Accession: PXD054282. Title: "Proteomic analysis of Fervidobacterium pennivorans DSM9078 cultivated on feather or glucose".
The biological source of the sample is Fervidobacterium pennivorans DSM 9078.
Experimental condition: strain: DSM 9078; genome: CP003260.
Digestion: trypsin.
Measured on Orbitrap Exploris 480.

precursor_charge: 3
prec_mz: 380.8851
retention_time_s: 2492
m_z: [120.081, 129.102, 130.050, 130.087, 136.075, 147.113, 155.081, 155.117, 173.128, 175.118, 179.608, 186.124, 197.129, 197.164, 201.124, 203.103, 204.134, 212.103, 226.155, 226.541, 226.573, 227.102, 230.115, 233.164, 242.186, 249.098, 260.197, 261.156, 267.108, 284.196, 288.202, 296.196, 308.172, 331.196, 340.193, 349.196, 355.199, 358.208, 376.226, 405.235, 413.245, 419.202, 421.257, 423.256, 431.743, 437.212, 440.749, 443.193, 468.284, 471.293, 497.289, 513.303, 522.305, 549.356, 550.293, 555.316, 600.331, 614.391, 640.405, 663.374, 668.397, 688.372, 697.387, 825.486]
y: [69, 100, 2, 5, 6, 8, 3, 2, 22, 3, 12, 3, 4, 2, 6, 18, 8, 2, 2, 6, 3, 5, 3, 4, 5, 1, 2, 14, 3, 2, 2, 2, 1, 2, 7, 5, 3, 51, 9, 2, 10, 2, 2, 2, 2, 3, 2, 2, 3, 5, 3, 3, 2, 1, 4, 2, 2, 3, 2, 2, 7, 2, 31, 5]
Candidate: FLEHGLIKPS
ID confidence: 0.80
Other possibilities: n/a
Observed mass: 1139.633 Da
Fragment annotation: {"imm F": 120.081, "y2": 203.103, "b2": 261.156, "y7(2+)": 376.226, "a2": 233.164, "internal LEHG": 437.212, "y6": 614.391, "y9(2+)": 497.289, "y3": 331.196, "y8-H2O(2+)": 431.743, "y8(2+)": 440.749, "internal HGLI": 421.257, "internal GLI": 284.196, "internal HGL": 308.172}